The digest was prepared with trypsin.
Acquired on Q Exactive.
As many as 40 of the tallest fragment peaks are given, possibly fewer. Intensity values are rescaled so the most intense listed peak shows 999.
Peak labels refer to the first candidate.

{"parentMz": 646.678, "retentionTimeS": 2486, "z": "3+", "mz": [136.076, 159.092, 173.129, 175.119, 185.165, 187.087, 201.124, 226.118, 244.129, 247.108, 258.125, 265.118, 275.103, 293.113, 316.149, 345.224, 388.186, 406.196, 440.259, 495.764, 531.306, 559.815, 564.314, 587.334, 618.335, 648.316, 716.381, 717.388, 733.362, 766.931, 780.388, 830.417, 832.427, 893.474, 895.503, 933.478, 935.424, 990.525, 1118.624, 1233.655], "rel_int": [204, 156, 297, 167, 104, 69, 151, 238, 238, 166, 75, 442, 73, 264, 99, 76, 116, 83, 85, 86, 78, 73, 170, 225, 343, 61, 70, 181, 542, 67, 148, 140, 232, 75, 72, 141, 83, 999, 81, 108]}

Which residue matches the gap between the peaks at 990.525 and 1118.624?
The match is lysine (K): gap 128.099, residue mass 128.095.

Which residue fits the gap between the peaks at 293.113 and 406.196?
Spacing 113.083 -> leucine or isoleucine (L/I), residue mass 113.084.

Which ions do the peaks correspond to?
m/z 175.119: y1+
m/z 564.314: y4+
m/z 780.388: y6+
m/z 893.474: y7+
m/z 990.525: y8+
m/z 495.764: y8++
m/z 1118.624: y9+
m/z 559.815: y9++
m/z 1233.655: y10+
m/z 717.388: y12++
m/z 293.113: b2+
m/z 406.196: b3+
m/z 275.103: b2-H2O+
m/z 388.186: b3-H2O+
m/z 265.118: a2+
m/z 173.129: int(VT-CO)
m/z 201.124: int(VT)
m/z 244.129: int(DK)
m/z 316.149: int(TVD)
m/z 136.076: Y immonium

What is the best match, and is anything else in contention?
EYLVTVDKPITDEFIR [very high, 99%]

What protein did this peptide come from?
Dual-specificity RNA pseudouridine synthase RluF (rluF, Q8ZKL1, Salmonella typhimurium), residues 136 to 151 (shared; other genes: 2).

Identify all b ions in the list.
b2 and b3.

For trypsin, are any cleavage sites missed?
No missed sites.